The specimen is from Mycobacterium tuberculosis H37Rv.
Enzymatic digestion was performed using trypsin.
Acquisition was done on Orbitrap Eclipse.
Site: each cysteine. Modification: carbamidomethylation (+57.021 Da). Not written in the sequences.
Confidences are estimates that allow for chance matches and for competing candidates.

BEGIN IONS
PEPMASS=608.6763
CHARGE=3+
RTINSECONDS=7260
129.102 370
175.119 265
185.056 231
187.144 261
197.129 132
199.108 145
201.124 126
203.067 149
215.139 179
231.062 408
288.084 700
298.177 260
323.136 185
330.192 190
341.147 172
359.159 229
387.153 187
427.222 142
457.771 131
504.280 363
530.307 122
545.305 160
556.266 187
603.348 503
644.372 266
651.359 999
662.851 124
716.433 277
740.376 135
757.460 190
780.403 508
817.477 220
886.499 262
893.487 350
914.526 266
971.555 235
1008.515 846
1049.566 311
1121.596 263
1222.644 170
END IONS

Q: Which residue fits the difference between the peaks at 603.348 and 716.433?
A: The gap comes to 113.085. The residue that fits is leucine or isoleucine (L/I), residue mass 113.084.

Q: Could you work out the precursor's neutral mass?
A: Result 1823.007 Da; calc: (m/z − 1.00728) × 3.

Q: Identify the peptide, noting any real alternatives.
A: IAPTIDELGPTLVETVR [0.99]

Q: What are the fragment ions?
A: [(603.348, "y5"), (504.280, "y4"), (716.433, "y6"), (914.526, "y8"), (175.119, "y1"), (971.555, "y9"), (817.477, "y7"), (556.266, "internal-PTIDE"), (427.222, "internal-PTID"), (457.771, "y8(2+)")]
Probably co-isolated: DDGVLTTIDIEPEHLR/3 at m/z 608.31, with b2 231.062, b3 288.084, b4 387.153, y5 651.359, y6 780.403, y7 893.487, y8 1008.515, y9 1121.596, y10 1222.644